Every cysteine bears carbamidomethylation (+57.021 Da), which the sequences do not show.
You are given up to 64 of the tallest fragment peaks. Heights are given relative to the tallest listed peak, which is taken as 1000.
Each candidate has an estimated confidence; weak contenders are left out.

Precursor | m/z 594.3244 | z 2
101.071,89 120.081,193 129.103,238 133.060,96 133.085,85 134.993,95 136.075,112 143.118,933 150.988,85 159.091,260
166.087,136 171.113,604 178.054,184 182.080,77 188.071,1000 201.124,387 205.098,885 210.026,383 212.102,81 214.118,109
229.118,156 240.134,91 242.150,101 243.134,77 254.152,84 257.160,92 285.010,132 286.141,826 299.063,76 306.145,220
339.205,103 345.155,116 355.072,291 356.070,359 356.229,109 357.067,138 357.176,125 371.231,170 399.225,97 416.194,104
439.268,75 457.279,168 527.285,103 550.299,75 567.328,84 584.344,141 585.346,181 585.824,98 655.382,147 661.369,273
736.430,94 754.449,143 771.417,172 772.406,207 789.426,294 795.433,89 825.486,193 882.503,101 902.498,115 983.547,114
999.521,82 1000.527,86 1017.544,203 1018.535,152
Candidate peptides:
1) GLDIQKVAGTW: confident, 99%
Chemical formula: C54H86N14O16; Calculated monoisotopic mass: 1186.6346 Da; Error: -0.3 ppm; Cleavages seen: 9 of 10; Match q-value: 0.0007; Protein match: Beta-lactoglobulin (LGB, P02754); Organism: Bos taurus; Measured neutral mass: 1186.634 Da; Termini: one end was not made by the enzyme; Order not fixed by the main ion series: G1-L2
Peak identities:
* 101.071 = Q immonium
* 143.118 = a2
* 159.091 = W immonium
* 171.113 = b2
* 201.124 = internal LD-CO
* 205.098 = y1
* 229.118 = internal LD
* 242.150 = internal IQ
* 257.160 = internal QK
* 286.141 = b3
* 306.145 = y2
* 345.155 = y3-H2O
* 356.229 = internal QKV
* 357.176 = internal DIQ
* 371.231 = a4
* 399.225 = b4
* 416.194 = y4-H2O
* 527.285 = b5
* 655.382 = b6
* 661.369 = y6
* 736.430 = b7-H2O
* 754.449 = b7
* 771.417 = y7-H2O
* 772.406 = y7-NH3
* 789.426 = y7
* 825.486 = b8
* 882.503 = b9
* 983.547 = b10
* 999.521 = y9-H2O
* 1000.527 = y9-H2O iso1
* 1017.544 = y9

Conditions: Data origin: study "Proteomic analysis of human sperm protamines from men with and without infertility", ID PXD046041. The sample material stems from Homo sapiens. Digest: chymotrypsin. The experiment used Orbitrap Fusion Lumos as its mass spectrometer.